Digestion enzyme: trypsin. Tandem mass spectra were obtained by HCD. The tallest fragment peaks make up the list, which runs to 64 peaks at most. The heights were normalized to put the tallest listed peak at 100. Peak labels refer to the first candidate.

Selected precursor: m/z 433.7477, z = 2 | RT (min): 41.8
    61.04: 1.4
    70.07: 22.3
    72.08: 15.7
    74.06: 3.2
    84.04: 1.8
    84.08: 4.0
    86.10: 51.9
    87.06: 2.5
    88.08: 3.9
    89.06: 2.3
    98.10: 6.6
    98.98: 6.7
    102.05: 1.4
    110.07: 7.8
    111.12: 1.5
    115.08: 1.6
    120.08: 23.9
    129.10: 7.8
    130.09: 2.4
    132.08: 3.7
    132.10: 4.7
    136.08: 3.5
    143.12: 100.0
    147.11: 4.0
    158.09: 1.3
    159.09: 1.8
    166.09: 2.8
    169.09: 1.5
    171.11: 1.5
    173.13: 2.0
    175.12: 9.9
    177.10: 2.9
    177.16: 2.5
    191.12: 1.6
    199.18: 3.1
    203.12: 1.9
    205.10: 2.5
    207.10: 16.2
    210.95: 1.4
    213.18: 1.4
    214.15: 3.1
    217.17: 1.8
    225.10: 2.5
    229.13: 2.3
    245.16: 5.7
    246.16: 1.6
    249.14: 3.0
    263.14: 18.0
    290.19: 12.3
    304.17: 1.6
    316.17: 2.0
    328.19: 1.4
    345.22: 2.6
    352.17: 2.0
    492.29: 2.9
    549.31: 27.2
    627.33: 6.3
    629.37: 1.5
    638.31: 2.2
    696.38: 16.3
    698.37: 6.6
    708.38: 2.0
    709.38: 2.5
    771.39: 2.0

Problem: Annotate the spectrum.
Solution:
m/z 143.12: a1
m/z 86.10: imm. L/I
m/z 549.31: y5
m/z 120.08: imm. F
m/z 696.38: y6
m/z 72.08: imm. V
m/z 290.19: a2
m/z 175.12: y1
m/z 492.29: y4
m/z 177.10: int FG-CO
m/z 345.22: y3
m/z 205.10: int FG
m/z 229.13: y2-NH3
m/z 352.17: int FGF
m/z 246.16: y2
m/z 304.17: int GFV
m/z 171.11: b1
m/z 328.19: y3-NH3
m/z 158.09: y1-NH3

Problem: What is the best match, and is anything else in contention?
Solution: [Carbamidomethyl]-LFGFVAR
Assignment confidence: high, 90%
Could also be: none found

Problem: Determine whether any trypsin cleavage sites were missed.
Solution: It has none.